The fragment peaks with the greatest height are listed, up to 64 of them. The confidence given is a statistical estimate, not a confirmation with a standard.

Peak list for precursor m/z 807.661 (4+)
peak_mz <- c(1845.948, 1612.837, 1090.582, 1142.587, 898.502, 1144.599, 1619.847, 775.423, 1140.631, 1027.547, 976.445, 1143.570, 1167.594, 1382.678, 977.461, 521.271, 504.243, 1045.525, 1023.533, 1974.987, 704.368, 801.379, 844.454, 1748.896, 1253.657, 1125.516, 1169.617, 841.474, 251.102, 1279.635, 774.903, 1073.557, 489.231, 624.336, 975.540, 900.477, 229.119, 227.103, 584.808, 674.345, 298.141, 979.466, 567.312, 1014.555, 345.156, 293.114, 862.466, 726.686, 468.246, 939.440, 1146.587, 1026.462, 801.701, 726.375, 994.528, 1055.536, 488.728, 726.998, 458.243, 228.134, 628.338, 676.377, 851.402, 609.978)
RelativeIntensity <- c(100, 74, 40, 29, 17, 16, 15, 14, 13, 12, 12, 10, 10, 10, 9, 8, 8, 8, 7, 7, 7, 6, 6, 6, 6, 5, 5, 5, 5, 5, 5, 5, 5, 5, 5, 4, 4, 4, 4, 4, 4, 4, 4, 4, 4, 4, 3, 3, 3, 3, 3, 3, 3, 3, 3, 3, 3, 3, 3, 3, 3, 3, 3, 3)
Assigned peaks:
- y6, 504.243
- y8, 674.345
- y13, 1045.525
- y14, 1142.587
- y15, 1279.635
- y18^2+, 774.903
- y19, 1619.847
- y20, 1748.896
- y21, 1845.948
- y22, 1974.987
- b6, 775.423
- b7, 862.466
- b8, 975.540
- b9, 1090.582
- b10, 1253.657
- b11, 1382.678
- y22-NH3^2+, 979.466
- b7-H2O, 844.454
- b9-NH3, 1073.557
- internal EP, 227.103
- internal AVG, 228.134
- internal LD, 229.119
- internal YE, 293.114
- internal PEA, 298.141
- internal PEAVA, 468.246
- internal PEAVAV, 567.312
Candidate: (+57.02)-KLFTLDSLDYEPEAVAVHPGGGTVAVGGADGK
Posterior probability: 15%
Could also be: K(+57.02)LFTLDSLDYEPEAVAVHPGGGTVAVGGADGK (confidence 15%); KLFTLD(+57.02)SLDYEPEAVAVHPGGGTVAVGGADGK (confidence 5%)
These differ only in where the modification sits.

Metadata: Sampled organism(s): Danio rerio. Experimental condition: material: regenerating mandible tissue. The protease here was trypsin. Source instrument: Q Exactive HF. These are deconvoluted peaks, so an ion of higher charge, the precursor included, can appear at its 1+ m/z.